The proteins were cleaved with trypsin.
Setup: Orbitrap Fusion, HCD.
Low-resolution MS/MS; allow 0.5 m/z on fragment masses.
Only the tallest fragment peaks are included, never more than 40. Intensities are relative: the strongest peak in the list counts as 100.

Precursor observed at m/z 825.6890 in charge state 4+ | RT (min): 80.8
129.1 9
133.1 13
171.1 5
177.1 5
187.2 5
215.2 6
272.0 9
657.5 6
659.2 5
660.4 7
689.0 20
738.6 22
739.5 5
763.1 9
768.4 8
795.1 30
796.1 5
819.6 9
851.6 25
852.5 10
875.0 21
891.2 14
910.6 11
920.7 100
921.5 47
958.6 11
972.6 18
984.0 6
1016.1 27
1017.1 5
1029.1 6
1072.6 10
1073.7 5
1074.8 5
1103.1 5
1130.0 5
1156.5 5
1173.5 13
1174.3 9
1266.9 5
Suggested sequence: VALQDAGLSVSDIDDVILVGGQTRMPM[Oxidation]VQKK
Reliability: low
Also possible: VALQDAGLSVSDIDDVILVGGQTRM[Oxidation]PMVQKK (low)
The fragments leave the site open.
Measured neutral mass: 3298.727 Da
Annotated peaks (top candidate):
y1-H2O 129.1
b2 171.1
y11++ 660.4
y12++ 689.0
y13++ 738.6
b8 768.4
y14++ 795.1
y15++ 851.6
y17++ 958.6
y18++ 1016.1
y19++ 1072.6
y20++ 1130.0
b12 1156.5
y21++ 1173.5
y23++ 1266.9